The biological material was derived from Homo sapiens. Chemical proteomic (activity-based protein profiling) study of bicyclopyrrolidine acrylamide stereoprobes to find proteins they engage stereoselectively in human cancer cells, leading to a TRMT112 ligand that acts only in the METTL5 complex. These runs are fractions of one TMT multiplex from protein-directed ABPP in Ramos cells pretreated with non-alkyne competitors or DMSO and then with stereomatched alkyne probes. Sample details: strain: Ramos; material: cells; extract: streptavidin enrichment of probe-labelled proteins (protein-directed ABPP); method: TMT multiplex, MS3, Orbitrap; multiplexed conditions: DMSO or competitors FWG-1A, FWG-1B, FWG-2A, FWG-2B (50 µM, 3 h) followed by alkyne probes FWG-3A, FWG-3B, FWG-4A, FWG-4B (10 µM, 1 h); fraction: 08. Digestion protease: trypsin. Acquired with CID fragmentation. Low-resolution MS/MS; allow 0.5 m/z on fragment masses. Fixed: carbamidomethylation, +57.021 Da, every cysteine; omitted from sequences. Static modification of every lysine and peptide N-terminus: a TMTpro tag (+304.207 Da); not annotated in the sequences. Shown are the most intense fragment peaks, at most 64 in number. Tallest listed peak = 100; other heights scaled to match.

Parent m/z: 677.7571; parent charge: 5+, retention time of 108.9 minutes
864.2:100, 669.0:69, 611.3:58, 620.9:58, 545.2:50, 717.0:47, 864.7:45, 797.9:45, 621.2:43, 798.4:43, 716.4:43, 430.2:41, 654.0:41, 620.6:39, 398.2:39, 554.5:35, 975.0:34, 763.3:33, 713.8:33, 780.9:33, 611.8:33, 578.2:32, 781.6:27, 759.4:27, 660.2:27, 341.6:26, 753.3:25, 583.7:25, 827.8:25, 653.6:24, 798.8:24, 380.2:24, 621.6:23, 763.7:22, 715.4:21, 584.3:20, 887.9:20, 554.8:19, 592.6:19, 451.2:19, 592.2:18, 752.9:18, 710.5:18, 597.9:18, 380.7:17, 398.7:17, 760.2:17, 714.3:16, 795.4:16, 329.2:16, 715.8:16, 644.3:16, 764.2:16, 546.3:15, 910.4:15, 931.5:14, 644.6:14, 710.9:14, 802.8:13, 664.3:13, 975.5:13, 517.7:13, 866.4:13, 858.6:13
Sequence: EREEFLIPIYHQVAVQFADLHDTPGR (0.99)
Matched intensity: 29%; Bonds covered: 10 of 25; Protein: Acetyl-CoA carboxylase 1 (ACACA, Q13085); Protein positions: 2170-2195; Organism: Homo sapiens; Observed mass: 3383.749 Da; Residues the ladder does not order: E1-L6, P8-H11, A14-A18, L20-H21, P24-R26
Peak annotations:
mz,ion
329.2,y3
430.2,y4
545.2,y5
795.4,y7
910.4,y8
713.8,y13^2+
763.3,y14^2+
554.8,b6^2+
611.3,b7^2+
866.4,b11^2+
654.0,b13^3+
864.2,b19^3+
664.3,y6-H2O
797.9,b10^2+ or y21^3+
546.3,y5 isotope